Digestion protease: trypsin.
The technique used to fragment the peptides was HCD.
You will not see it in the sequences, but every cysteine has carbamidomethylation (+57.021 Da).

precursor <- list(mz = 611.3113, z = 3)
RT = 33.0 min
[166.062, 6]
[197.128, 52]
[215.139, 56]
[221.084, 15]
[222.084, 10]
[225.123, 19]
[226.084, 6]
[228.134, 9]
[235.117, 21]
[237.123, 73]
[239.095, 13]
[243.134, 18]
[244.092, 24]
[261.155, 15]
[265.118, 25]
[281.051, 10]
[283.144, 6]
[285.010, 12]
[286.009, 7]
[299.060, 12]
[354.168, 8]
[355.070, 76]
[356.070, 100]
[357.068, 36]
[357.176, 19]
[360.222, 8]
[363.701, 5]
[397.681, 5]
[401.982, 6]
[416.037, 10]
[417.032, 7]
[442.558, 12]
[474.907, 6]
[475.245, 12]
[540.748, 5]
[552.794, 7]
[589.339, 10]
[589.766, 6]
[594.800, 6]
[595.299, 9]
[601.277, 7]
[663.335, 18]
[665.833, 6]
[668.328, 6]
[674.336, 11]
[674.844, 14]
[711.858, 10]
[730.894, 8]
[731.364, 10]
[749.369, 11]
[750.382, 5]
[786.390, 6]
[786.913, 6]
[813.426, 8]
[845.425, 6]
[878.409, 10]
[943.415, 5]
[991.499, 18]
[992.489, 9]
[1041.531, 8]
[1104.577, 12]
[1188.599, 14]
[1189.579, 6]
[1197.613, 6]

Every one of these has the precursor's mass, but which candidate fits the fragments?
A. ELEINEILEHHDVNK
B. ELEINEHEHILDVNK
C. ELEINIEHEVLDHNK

Option A. Ion matches (b and y): 11 for A, 8 for B and 5 for C.

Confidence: almost certain
Peak labels:
| m/z | ion |
|---|---|
| 215.139 | a2 |
| 225.123 | b2-H2O |
| 243.134 | b2 |
| 261.155 | y2 |
| 354.168 | b3-H2O |
| 357.176 | internal EIN |
| 360.222 | y3 |
| 475.245 | y4 |
| 552.794 | y9++ |
| 674.336 | y11++ |
| 674.844 | y11++ isotope |
| 731.364 | y6-H2O |
| 749.369 | y6 |
| 786.390 | b13++ |
| 878.409 | y7 |
| 991.499 | y8 |
| 1104.577 | y9 |